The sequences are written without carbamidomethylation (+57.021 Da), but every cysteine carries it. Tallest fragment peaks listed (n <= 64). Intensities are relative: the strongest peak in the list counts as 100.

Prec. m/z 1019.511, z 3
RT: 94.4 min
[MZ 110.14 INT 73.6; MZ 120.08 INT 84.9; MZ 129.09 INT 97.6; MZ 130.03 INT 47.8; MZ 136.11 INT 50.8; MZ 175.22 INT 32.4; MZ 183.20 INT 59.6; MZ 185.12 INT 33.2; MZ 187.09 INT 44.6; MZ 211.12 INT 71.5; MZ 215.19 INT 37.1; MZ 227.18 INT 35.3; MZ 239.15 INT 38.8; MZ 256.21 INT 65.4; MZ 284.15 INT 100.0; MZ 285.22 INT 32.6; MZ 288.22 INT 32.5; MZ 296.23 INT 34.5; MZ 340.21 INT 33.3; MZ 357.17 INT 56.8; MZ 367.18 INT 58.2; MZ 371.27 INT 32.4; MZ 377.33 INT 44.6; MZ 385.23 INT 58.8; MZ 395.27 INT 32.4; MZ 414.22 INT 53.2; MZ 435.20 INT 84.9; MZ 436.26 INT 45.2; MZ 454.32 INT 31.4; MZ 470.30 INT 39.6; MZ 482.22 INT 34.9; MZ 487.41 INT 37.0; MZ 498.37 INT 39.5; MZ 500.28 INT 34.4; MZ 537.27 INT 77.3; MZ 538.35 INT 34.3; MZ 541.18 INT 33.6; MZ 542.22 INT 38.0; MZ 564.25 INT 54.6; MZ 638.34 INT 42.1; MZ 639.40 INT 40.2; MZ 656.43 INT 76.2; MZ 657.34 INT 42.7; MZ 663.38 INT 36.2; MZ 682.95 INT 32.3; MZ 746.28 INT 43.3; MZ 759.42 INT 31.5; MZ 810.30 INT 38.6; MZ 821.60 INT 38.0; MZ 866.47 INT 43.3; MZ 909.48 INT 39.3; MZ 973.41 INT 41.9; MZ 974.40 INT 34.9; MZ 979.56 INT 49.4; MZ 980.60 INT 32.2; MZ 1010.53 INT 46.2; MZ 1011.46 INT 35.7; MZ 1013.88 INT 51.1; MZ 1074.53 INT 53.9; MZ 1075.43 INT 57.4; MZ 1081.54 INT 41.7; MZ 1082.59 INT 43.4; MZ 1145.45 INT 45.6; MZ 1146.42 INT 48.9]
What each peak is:
120.08: immonium F
129.09: y1-H2O
136.11: immonium Y
371.27: b3
377.33: b7^2
435.20: y5
564.25: y6
656.43: b6
657.34: b6 iso1
663.38: y7
810.30: y8
866.47: b8
973.41: y9
979.56: b9
980.60: b9 iso1
1074.53: y10
1145.45: y11
Rank 1: ELKGEVPLIGFSGSPWTLATYM[Oxidation]VEGGSSK
Confidence: 0.98
Matched intensity: 30%
Cleavages seen: 12 of 28
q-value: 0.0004
Precursor neutral mass: 3055.511 Da
Order not shown by the fragments: E1-K3, G4-V6, G10-L18, G25-K29

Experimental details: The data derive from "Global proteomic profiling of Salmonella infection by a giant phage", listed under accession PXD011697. Proteolysis was carried out with trypsin. Instrument for these spectra: Orbitrap Fusion Lumos. Fragment tolerance: 0.5 m/z.